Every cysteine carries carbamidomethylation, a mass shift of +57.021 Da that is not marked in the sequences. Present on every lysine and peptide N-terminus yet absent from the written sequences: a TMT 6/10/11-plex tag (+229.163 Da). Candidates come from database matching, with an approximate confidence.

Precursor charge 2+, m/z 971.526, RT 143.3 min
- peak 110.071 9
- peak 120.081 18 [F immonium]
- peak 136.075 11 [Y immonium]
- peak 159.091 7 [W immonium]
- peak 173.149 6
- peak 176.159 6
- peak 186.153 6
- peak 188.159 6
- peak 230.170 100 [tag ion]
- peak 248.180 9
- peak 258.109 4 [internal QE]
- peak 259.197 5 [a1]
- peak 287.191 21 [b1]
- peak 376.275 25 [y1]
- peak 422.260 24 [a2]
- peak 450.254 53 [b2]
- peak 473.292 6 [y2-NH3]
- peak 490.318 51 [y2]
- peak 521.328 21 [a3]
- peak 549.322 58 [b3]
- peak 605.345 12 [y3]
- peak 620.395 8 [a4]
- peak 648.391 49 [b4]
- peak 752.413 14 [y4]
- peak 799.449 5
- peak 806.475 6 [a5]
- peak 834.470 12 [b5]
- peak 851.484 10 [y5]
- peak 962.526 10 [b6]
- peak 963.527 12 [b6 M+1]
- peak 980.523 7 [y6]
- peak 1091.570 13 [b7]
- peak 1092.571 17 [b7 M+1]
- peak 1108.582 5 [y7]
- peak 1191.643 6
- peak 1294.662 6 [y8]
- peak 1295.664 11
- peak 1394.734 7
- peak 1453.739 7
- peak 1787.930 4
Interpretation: GYVVWQEVFDNK (0.99)
Modified residues: only the fixed ones | Formula: C86[13C]8H138N18[15N]2O24 | Theoretical neutral mass: 1941.0402 Da | Explained intensity: 88% | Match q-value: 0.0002 | Source protein: Beta-hexosaminidase subunit alpha (Hexa, P29416) | Species: Mus musculus | Order taken from the database: none

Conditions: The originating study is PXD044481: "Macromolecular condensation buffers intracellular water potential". Sample: Mus musculus. Sample conditions: material: primary lung fibroblasts; tmt channels: control, hypoosmotic, hyperosmotic, low temperature, high temperature (duplicates) mixed in one run. Digestion was done with trypsin. How were the spectra acquired? On Q Exactive, using HCD.